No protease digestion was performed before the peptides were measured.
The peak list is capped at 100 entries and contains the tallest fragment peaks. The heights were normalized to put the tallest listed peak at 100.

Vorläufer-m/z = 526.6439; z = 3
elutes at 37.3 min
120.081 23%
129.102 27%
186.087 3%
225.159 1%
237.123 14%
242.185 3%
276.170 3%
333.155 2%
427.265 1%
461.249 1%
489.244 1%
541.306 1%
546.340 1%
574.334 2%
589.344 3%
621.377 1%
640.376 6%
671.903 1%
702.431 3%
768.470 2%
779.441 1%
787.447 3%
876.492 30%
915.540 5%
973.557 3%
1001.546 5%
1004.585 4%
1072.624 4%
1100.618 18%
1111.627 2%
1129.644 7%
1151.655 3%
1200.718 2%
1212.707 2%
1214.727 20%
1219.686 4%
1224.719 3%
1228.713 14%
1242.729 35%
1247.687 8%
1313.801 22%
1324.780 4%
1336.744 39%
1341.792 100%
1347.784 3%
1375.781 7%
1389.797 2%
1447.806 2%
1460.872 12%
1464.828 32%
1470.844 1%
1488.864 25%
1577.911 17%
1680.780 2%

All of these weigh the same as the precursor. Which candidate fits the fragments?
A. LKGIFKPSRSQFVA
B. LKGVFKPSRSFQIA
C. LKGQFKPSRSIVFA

Which one? C, LKGQFKPSRSIVFA. Ion matches (b and y): 6 for A, 5 for B and 15 for C.

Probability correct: 99%
What each peak is:
b12	1341.792
y12	1336.744
b11	1242.729
y13	1464.828
y8	876.492
b13	1488.864
F immonium	120.081
a12	1313.801
a11	1214.727
precursor	1577.911
y2	237.123
a13	1460.872
b10	1129.644
internal PSRSIV	640.376
b12-NH3	1324.780
y9	1004.585
internal GQ	186.087
b11-H2O	1224.719
b6	702.431
b2	242.185
internal FK	276.170
y10	1151.655
internal GQF	333.155
b5	574.334
y13-NH3	1447.806
b10-H2O	1111.627
internal KGQF	461.249
b4	427.265
internal PSRSI	541.306
a5	546.340
y7	779.441
b13-H2O	1470.844
b2-NH3	225.159